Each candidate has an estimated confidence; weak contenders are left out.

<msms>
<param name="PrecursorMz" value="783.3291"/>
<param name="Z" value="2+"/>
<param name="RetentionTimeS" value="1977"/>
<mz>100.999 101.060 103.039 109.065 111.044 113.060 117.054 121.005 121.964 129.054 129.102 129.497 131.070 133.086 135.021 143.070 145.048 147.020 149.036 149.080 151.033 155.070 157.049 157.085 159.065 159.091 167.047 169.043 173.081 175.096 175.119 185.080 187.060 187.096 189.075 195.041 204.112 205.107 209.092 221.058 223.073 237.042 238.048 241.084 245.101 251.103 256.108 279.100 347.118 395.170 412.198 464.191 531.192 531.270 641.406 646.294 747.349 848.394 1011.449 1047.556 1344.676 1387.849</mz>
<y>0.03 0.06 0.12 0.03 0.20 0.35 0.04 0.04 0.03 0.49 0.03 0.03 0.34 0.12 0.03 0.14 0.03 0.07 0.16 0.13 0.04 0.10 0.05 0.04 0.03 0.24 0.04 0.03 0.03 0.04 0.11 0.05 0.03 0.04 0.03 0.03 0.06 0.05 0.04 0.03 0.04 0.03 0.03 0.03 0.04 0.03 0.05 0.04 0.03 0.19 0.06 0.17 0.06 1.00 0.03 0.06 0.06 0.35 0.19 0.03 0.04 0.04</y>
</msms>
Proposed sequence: [Gln->pyro-Glu]-QPWC[Carbamidomethyl]YTTDPC[Carbamidomethyl]VR, 99%
Mods: cyclisation to pyroglutamate on the N-terminus, carbamidomethylation on C4 and carbamidomethylation on C10
Monoisotopic mass: 1564.6439 Da
Precursor error: -0.2 ppm
Intensity explained: 36%
Bonds covered: 8 of 11
Source protein: Apolipoprotein(a) (LPA, P08519)
Position in protein: 1559-1570
Marked peaks:
175.119	y1
531.270	y4
646.294	y5
747.349	y6
848.394	y7
1011.449	y8
209.092	b2
395.170	b3
159.091	W immonium

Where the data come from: Organism(s): Homo sapiens. HDL isolated from plasma, digested; peptides separated by strong cation exchange in salt steps (2–500 mM) followed by reversed-phase LC-MS/MS on a Q Exactive. Experimental condition: material: high density lipoprotein (HDL) particles; clinical group: healthy control; fraction: SCX salt step 2 mM; method: 2D SCX/RP LC-MS/MS, Q Exactive. Proteins were subjected to digestion with trypsin. Note that fragmentation was by HCD.